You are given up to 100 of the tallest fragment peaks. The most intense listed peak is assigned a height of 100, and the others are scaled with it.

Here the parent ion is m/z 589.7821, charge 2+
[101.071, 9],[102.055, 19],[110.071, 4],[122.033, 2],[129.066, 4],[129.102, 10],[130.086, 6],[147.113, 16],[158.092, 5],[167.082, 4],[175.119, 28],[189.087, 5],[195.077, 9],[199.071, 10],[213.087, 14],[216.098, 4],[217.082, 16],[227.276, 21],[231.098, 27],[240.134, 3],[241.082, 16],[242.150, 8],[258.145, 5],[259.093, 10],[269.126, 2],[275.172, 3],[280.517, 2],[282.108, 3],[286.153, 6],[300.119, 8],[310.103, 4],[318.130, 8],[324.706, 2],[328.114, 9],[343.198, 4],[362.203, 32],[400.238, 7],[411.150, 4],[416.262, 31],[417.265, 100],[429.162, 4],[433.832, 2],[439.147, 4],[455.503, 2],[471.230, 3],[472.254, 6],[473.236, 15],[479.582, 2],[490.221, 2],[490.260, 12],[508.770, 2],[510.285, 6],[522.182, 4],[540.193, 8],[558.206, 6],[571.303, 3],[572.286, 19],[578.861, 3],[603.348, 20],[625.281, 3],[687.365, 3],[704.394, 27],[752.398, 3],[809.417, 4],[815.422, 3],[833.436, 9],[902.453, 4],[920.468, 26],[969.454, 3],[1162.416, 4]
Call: EESETLQSQK
Assignment confidence: 99%
Alternative assignments: none found
PTMs: none
Intensity explained: 50%
Bonds covered: 8 of 9
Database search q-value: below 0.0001
Measured neutral mass: 1177.550 Da
Matched peaks: 147.11 [y1], 275.17 [y2], 362.20 [y3], 490.26 [y4], 603.35 [y5], 704.39 [y6], 833.44 [y7], 920.47 [y8], 259.09 [b2], 129.10 [y1-H2O], 130.09 [y1-NH3], 258.15 [y2-NH3], 472.25 [y4-H2O], 473.24 [y4-NH3], 687.37 [y6-NH3], 815.42 [y7-H2O], 902.45 [y8-H2O], 241.08 [b2-H2O], 328.11 [b3-H2O], 558.21 [b5-H2O], 102.06 [a1], 231.10 [a2], 318.13 [a3], 189.09 [int ES-CO], 199.07 [int ES-H2O], 216.10 [int QS], 217.08 [int ES], 242.15 [int LQ], 343.20 [int TLQ], 101.07 [Q immonium]

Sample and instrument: Digestion: trypsin. Peptide fragmentation: HCD.